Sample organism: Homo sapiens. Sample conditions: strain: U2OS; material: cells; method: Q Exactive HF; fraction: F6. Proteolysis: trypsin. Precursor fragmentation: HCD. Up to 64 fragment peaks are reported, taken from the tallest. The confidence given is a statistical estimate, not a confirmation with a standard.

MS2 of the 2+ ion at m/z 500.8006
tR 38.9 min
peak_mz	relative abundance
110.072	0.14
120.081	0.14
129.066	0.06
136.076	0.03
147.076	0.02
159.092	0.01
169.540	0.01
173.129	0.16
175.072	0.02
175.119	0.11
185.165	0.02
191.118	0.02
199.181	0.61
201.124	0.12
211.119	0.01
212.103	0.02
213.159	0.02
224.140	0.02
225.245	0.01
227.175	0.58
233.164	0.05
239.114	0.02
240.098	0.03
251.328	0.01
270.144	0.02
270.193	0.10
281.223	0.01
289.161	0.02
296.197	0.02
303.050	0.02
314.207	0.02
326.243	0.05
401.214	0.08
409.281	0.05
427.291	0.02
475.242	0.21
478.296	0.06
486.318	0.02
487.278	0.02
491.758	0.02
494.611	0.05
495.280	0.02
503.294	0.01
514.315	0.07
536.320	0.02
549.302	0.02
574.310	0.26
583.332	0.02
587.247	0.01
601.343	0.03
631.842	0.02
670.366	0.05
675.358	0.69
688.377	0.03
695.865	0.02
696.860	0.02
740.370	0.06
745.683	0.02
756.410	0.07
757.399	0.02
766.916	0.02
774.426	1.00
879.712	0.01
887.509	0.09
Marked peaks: 175.119 (y1), 289.161 (y2), 475.242 (y3), 574.310 (y4), 675.358 (y5), 774.426 (y6), 887.509 (y7), 227.175 (b2), 326.243 (b3), 427.291 (b4), 756.410 (y6-H2O), 757.399 (y6-NH3), 409.281 (b4-H2O), 199.181 (a2), 173.129 (int VT-CO), 185.165 (int LV-CO), 201.124 (int VT), 213.159 (int LV), 296.197 (int LVT-H2O), 314.207 (int LVT), 159.092 (Imm-W)
Leading candidate: LLVTVWNR
Confidence in the match: firm
Other contenders: none found
Mass error: +0.1 ppm
From protein: Regulator of G-protein signaling 3 (RGS3, P49796)
Species: Homo sapiens
Neutral mass: 999.587 Da